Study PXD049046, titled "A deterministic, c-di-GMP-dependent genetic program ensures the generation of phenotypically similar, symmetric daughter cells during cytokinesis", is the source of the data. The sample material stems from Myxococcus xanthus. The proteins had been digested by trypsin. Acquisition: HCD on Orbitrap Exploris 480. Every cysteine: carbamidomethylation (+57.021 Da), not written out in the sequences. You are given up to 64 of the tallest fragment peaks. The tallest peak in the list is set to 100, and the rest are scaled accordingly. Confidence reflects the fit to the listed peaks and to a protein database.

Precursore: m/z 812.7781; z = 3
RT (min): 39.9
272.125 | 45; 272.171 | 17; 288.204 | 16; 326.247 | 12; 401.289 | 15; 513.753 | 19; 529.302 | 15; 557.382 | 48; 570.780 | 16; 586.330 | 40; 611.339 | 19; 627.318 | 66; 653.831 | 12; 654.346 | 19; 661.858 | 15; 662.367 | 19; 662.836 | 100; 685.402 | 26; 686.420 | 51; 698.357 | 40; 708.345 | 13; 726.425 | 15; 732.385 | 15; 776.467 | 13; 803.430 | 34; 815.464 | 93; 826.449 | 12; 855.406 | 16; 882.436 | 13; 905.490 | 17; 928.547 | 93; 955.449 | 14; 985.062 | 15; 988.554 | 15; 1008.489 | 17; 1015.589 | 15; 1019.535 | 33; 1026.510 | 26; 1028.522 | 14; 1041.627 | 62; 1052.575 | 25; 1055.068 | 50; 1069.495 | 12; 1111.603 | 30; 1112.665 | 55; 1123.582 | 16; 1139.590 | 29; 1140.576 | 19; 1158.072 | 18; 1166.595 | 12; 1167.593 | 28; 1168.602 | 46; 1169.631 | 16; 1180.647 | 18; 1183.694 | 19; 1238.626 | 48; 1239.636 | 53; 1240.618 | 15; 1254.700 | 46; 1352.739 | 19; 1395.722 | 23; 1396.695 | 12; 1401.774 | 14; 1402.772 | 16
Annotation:
662.836: b(13)++
815.464: y(7)
928.547: y(8)
627.318: b(12)++
1041.627: y(9)
1112.665: y(10)
686.420: y(6)
557.382: y(5)
698.357: b(14)++
1139.590: b(11)
1026.510: b(10)
1395.722: b(14)
513.753: b(10)++
1183.694: y(11)
1008.489: b(10)-H2O
288.204: y(2)
401.289: y(3)
955.449: b(9)
653.831: b(13)-H2O++
326.247: int(VLL)
Suggested sequence: ALANEHAFTALNAALLEEGVLLR
Reliability: 99%
Close rivals: nothing close
PTMs: none
Calculated mass: 2435.3173 Da
Precursor mass error: -2.0 ppm
Share of listed intensity explained: 45%
Backbone bonds with an ion: 12 of 22
Protein: Fe-S cluster assembly protein SufD (sufD, A0A7Y4IHV3)
Taxon: Myxococcus xanthus